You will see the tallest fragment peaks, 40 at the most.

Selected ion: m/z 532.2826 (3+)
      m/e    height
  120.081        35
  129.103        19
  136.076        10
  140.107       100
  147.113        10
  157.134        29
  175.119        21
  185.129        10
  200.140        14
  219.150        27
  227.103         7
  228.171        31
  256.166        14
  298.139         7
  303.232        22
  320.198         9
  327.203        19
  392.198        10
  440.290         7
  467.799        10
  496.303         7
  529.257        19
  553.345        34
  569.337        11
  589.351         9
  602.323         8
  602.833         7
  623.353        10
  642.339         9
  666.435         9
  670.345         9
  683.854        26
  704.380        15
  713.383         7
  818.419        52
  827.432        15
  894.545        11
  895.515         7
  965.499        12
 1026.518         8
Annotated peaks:
y1-H2O	129.103
y1	147.113
a1	157.134
a2	228.171
b2	256.166
b3	327.203
y3	392.198
b4	440.290
y4	529.257
b5	569.337
b11++	602.323
y5	642.339
y12++	670.345
y6	713.383
y7	827.432
y9	1026.518
Candidates:
* K[Propionyl]AALEAQNALHNMK	fair
* [Propionyl]-KAALEAQNALHNMK	speculative
Localization is not certain.
From protein: CUGBP Elav-like family member 1 (CELF1, Q92879) | Position in protein: 70-83 | Protein's organism: Homo sapiens | Observed mass: 1593.826 Da

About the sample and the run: In terms of species, the sample is from Homo sapiens. Conditions of this sample: strain: U2OS; material: cells (histone gel bands from total extract). Proteins were subjected to digestion with trypsin. Instrument and fragmentation method: Q Exactive HF, HCD.